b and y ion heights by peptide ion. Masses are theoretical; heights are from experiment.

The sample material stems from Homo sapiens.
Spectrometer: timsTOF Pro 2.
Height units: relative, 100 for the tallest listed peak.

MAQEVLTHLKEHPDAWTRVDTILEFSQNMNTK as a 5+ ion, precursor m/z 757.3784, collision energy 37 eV
362.203 (29) y3;
411.692 (58) y7^2;
485.227 (43) y8^2;
493.244 (39) y4;
549.748 (54) y9^2;
559.254 (21) b5;
607.287 (44) y5;
640.837 (52) b11^2;
709.366 (10) b12^2;
735.345 (33) y6;
773.386 (5) b7;
815.406 (18) b14^2;
820.403 (11) y14^2;
822.377 (69) y7;
969.446 (100) y8;
1072.539 (30) b18^2;
1098.488 (22) y9;
1122.073 (21) b19^2;
1179.587 (38) b20^2;
1183.576 (36) y20^2;
1407.716 (47) b24^2;
1417.726 (26) b12

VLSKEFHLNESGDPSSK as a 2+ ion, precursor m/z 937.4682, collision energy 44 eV
321.177 (62) y3;
418.230 (100) y4;
428.287 (66) b4;
557.329 (58) b5;
590.278 (55) y6;
677.310 (32) y7;
704.398 (40) b6;
806.353 (74) y8;
841.457 (45) b7;
920.396 (49) y9;
954.541 (40) b8;
1033.480 (47) y10;
1068.584 (37) b9;
1170.539 (8) y11;
1197.626 (26) b10;
1317.607 (37) y12;
1456.707 (43) b13

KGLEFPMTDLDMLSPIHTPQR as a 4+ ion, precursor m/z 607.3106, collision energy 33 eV
299.208 (49) b3;
400.230 (35) y3;
424.741 (46) y7^2;
428.250 (100) b4;
468.257 (56) y8^2;
501.278 (42) y4;
510.247 (36) b9^2;
524.799 (43) y9^2;
575.319 (21) b5;
590.319 (53) y10^2;
803.412 (28) b7;
848.474 (38) y7;
935.506 (17) y8;
1019.487 (5) b9;
1048.590 (45) y9

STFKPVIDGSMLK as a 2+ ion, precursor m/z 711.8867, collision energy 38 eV
464.250 (63) b4;
535.291 (80) y5;
650.318 (10) y6;
660.372 (78) b6;
763.402 (100) y7;
945.504 (51) b9;
959.523 (82) y9;
1087.618 (79) y10;
1163.577 (34) b11

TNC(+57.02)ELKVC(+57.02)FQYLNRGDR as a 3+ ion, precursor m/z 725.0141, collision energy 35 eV
309.159 (18) y5^2;
376.129 (66) b3;
505.171 (44) b4;
584.797 (86) y9^2;
618.255 (37) b5;
664.812 (83) y10^2;
714.346 (100) y11^2;
722.323 (41) b11^2;
746.350 (40) b6;
778.394 (90) y12^2;
834.936 (51) y13^2;
845.419 (45) b7;
899.457 (69) y14^2;
979.472 (57) y15^2;
999.962 (47) b16^2;
1005.449 (39) b8;
1036.494 (57) y16^2

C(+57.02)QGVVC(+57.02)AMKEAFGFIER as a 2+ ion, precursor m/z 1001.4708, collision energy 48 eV
289.096 (57) b2;
445.186 (49) b4;
544.255 (69) b5;
564.314 (57) y4;
621.336 (46) y5;
704.285 (66) b6;
775.323 (40) b7;
839.441 (100) y7;
968.484 (29) y8;
1034.458 (83) b9;
1163.501 (51) b10;
1227.619 (65) y10;
1298.656 (47) y11;
1458.687 (45) y12;
1557.755 (51) y13

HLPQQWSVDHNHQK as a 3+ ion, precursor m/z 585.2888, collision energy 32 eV
251.150 (52) b2;
332.170 (100) y5^2;
439.219 (73) b7^2;
476.262 (69) b4;
482.733 (98) y8^2;
526.273 (45) y4;
604.320 (19) b5;
663.332 (25) y5;
752.358 (67) y12^2;
778.359 (20) y6;
808.900 (52) y13^2;
964.460 (67) y8;
1278.597 (34) y10

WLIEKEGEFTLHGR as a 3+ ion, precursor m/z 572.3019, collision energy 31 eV
300.171 (23) b2;
365.703 (33) y6^2;
369.199 (28) y3;
482.283 (47) y4;
523.257 (32) y9^2;
583.331 (21) y5;
587.304 (35) y10^2;
651.826 (40) y11^2;
708.367 (100) y12^2;
730.399 (19) y6;
764.910 (67) y13^2;
859.442 (31) y7;
916.464 (46) y8;
985.499 (11) b8;
1045.506 (35) y9

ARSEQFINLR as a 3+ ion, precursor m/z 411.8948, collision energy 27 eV
402.246 (77) y3;
444.220 (13) b4;
515.330 (100) y4;
572.279 (57) b5;
662.398 (50) y5;
719.347 (50) b6;
832.431 (33) b7

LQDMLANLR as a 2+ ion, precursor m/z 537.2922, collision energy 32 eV
357.177 (61) b3;
402.246 (18) y3;
473.283 (16) y4;
488.217 (71) b4;
586.367 (33) y5;
717.408 (14) y6;
786.381 (24) b7;
832.435 (100) y7;
960.493 (8) y8